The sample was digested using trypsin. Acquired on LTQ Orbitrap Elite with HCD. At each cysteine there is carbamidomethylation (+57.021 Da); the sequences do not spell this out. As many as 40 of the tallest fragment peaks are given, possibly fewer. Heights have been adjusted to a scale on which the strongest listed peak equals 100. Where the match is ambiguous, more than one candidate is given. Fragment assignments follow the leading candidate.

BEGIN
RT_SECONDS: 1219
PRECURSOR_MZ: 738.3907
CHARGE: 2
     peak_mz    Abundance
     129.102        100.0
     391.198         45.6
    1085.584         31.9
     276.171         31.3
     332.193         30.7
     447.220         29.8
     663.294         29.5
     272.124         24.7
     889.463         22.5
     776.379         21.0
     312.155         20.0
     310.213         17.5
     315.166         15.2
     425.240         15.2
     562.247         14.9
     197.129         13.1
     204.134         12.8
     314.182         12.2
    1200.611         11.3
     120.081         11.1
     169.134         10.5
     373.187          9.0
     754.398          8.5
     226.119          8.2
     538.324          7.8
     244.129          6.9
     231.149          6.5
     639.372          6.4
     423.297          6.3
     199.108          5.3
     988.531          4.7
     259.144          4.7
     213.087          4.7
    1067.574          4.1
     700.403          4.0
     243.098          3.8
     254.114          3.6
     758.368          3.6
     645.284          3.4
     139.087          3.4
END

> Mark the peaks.
mz,ion
120.081,imm(F)
129.102,y1-H2O
169.134,int(PV-CO)
197.129,int(PV)
204.134,y2
213.087,int(DP)
244.129,int(KD)
259.144,b2-NH3
276.171,b2
310.213,int(PVL)
312.155,int(DPV)
314.182,y3-H2O
315.166,y3-NH3
332.193,y3
373.187,b3-H2O
391.198,b3
423.297,int(PVLL)
425.240,int(DPVL)
447.220,y4
562.247,y5
639.372,int(PVLLTD)
645.284,y6-H2O
663.294,y6
700.403,b6
758.368,y7-H2O
776.379,y7
889.463,y8
988.531,y9
1067.574,y10-H2O
1085.584,y10
1200.611,y11

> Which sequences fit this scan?
FKDPVLLTDN(deam)QGK (99%)

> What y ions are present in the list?
y2, y3, y4, y5, y6, y7, y8, y9, y10 and y11.

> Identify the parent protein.
rRNA N-glycosylase (LOC111023563, A0A6J1DRD7, Momordica charantia), residues 237 to 249.

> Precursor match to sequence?
Since the calculated m/z is 738.3907, the error works out to +0.1 ppm.

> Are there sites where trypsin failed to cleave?
Missed cleavages: 1; C-terminal to K2.